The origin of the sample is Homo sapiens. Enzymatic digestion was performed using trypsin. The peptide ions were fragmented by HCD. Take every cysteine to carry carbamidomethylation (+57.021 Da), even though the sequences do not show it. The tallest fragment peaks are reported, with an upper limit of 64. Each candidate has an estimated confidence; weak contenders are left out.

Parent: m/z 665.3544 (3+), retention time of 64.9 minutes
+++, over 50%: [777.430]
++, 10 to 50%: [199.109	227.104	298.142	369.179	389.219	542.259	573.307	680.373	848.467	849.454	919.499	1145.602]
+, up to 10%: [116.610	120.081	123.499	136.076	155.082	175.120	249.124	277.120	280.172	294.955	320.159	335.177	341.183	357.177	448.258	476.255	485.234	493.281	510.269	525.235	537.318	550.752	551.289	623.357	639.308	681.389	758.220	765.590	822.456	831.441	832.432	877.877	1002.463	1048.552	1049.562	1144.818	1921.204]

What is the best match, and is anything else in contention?
1) QDLQGPPLPEAAPGITSFR, probability 99%

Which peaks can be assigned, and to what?
777.430 y(7) | 298.142 PEA internal | 849.454 b(8) | 227.104 PE internal | 389.219 y(7)^2+ | 919.499 y(9) | 1145.602 y(11) | 680.373 y(6) | 573.307 y(11)^2+ | 542.259 b(5) | 199.109 PE-CO internal | 848.467 y(8) | 369.179 PEAA internal | 831.441 b(8)-H2O | 832.432 b(8)-NH3 | 639.308 b(6) | 510.269 y(4) | 155.082 GP internal | 120.081 F immonium | 623.357 y(5) | 175.120 y(1) | 525.235 b(5)-NH3 | 357.177 b(3) | 1049.562 y(10) 13C | 1048.552 y(10) | 485.234 b(4)

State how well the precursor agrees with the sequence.
We calculate m/z 665.3496, so the error is +7.3 ppm.

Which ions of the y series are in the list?
y1, y4, y5, y6, y7, y8, y9, y10 and y11.